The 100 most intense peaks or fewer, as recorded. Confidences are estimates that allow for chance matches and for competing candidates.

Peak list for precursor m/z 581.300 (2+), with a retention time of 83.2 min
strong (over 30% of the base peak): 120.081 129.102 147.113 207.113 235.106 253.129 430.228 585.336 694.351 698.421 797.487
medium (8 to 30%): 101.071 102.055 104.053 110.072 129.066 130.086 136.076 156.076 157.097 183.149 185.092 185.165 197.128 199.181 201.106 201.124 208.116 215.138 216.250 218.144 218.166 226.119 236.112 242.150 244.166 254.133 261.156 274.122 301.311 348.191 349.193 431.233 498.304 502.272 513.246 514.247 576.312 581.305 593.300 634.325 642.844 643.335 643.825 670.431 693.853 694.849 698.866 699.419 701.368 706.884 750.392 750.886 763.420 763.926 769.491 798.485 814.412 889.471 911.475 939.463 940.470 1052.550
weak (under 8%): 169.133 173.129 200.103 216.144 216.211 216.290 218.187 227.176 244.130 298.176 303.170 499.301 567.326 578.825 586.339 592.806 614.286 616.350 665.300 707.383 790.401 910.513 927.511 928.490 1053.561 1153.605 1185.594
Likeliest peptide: SFLLSTPYPH
ID confidence: 99%
Formula: C56H80N12O15; Explained intensity: 29%; Bonds covered: 6 of 9; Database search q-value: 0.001; Protein match: Disks large homolog 2 (Dlg2, Q91XM9); Residues: 372-381; Protein's organism: Mus musculus; Neutral mass: 1160.585 Da; Specificity: one end was not made by the enzyme
Fragment assignments: 110.072 [immonium H]; 120.081 [immonium F]; 136.076 [immonium Y]; 156.076 [y1]; 207.113 [a2]; 208.116 [a2 13C]; 235.106 [b2]; 253.129 [y2]; 254.133 [y2 13C]; 348.191 [b3]; 349.193 [b3 13C]; 513.246 [y4]; 514.247 [y4 13C]; 614.286 [y5]; 814.412 [y7]

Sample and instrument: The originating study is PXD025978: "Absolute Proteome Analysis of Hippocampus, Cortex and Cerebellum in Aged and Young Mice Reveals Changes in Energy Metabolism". Biological source: Mus musculus. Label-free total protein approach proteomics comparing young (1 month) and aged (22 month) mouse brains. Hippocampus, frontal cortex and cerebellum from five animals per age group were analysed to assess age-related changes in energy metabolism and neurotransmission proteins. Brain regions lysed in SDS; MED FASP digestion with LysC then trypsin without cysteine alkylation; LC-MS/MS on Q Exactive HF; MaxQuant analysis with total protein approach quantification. Sample conditions: strain: C57BL/10J; extract: SDS lysate, MED FASP LysC and trypsin digest. enzyme=trypsin. Tandem mass spectra were obtained on Q Exactive HF by means of HCD fragmentation.